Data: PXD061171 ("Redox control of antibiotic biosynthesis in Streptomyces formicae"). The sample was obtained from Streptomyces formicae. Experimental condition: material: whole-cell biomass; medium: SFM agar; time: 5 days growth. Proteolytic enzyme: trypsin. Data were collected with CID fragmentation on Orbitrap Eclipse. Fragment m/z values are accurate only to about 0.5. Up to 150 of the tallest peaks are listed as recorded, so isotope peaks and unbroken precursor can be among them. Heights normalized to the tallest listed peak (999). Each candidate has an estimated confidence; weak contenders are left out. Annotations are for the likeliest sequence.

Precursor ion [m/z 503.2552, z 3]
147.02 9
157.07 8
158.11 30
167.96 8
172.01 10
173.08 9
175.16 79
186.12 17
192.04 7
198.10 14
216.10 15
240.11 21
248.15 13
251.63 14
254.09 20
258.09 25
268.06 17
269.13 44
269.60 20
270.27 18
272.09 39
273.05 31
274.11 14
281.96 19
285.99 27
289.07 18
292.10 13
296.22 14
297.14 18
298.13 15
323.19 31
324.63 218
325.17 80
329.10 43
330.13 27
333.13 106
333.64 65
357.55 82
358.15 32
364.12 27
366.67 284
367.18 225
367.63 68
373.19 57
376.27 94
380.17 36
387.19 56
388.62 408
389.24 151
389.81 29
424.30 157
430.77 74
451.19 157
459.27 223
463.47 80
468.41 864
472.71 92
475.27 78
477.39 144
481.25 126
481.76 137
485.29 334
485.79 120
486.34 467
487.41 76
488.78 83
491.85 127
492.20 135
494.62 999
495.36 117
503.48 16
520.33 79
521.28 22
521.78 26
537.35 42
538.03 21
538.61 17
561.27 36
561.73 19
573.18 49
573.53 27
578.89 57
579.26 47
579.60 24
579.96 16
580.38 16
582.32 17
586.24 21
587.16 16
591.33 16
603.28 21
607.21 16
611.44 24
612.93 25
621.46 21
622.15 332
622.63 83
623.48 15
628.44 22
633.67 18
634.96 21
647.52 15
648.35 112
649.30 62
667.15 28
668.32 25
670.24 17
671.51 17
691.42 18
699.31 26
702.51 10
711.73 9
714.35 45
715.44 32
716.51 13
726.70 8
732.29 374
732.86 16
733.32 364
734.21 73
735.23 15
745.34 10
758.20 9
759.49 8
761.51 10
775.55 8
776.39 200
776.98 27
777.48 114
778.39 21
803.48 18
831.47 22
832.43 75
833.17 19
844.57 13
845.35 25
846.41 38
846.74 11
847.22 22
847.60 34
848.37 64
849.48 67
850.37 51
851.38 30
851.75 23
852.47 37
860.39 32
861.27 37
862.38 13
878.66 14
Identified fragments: 175.16 (y1 +R), 387.19 (y3 +PD), 732.29 (y6 +PM(ox)T), 366.67 (y6^2), 860.39 (y7 +Q), 494.62 (y8^2 +Q), 376.27 (b1 +(tmtpro)-A), 520.33 (b3 +SG), 648.35 (b4 +Q), 776.39 (b5 +Q), 388.62 (b5^2), 485.79 (y8-H2O^2), 492.20 (a3), 521.28 (b3 isotope), 649.30 (b4 isotope)
Putative IDs:
1. (tmtpro)-ASGQQPM(ox)TPDR	secure
Molecular formula: C55[13C]7H103N17[15N]2O22S
Monoisotopic mass: 1506.7421 Da
Share of listed intensity explained: 28%
Cleavages seen: 6 of 10
From protein: Putative serine protease (KY5_1493, A0A291Q463)
Measured neutral mass: 1506.744 Da